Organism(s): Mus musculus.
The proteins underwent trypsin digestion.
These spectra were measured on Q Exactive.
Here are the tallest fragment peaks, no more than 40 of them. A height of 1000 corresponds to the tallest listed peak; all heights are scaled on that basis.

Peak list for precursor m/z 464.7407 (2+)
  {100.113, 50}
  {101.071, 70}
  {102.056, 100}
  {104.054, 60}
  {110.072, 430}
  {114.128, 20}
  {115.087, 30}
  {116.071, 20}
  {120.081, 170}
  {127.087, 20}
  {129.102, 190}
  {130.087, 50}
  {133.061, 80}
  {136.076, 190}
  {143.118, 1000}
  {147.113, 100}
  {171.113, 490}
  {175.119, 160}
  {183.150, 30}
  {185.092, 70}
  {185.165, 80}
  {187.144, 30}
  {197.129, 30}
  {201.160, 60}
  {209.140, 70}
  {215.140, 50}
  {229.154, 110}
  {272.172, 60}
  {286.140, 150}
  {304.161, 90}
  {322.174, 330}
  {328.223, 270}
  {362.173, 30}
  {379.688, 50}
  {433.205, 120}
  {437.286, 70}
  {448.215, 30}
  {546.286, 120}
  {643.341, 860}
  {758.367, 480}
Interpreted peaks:
ion	m/z
y1 +R	175.119
y2 +E	304.161
y3 +E	433.205
y4 +L	546.286
y5 +P	643.341
y5^2	322.174
y6 +D	758.367
y6^2	379.688
b2 +AV	171.113
b3 +D	286.140
a2	143.118
E immonium	102.056
Best hit: AVDPLEER
Estimated probability: 99%
Modifications: none
Matched intensity: 62%
Bonds covered: 6 of 7